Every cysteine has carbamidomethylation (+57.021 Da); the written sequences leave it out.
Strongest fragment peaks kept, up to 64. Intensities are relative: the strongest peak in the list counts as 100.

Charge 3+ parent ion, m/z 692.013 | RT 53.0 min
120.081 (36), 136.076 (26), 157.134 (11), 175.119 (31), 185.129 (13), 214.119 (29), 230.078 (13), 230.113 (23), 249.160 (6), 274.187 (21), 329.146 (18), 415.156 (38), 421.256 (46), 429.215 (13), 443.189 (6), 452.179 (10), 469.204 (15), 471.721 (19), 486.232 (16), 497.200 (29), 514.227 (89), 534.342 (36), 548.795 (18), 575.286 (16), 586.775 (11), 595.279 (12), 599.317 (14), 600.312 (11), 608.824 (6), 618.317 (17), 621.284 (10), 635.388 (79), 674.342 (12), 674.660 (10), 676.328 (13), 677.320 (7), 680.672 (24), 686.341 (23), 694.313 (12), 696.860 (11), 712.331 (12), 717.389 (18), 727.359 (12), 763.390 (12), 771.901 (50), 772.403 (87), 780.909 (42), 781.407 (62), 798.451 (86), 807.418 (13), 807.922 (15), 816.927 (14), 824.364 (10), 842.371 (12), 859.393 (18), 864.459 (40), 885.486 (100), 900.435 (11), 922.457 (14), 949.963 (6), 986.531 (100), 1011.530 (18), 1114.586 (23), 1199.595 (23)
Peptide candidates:
1) VNDNAPTFTQTSYTLFVR | secure, 99%
Calculated mass: 2073.0167 Da
Matched intensity: 77%
Residues whose order the peaks leave open: V1-N2, P6-T7
Peaks accounted for: y1 (175.119); y2 (274.187); y3 (421.256); y4 (534.342); y5 (635.388); y6 (798.451); y7 (885.486); y8 (986.531); y9 (1114.586); y13^2 (780.909); b2 (214.119); b3 (329.146); b4 (443.189); b5 (514.227); b7 (712.331); b8 (859.393); y9-18^2 (548.795); y10-18^2 (599.317); y13-18^2 (771.901); y14-18^2 (807.418); y16-17^2 (922.457); b5-17 (497.200); b7-18 (694.313); b8-17 (842.371); a5 (486.232); parent-17^3 (686.341); int(ND) (230.078); int(TQ) (230.113); int(NDNA) (415.156); int(PTFTQ) (575.286); int(PTFTQT) (676.328); immonium F (120.081); immonium Y (136.076); y13-18^2 isotope (772.403); y13^2 isotope (781.407); y14-18^2 isotope (807.922)

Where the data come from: The sample comes from Homo sapiens. The fragments were produced by HCD.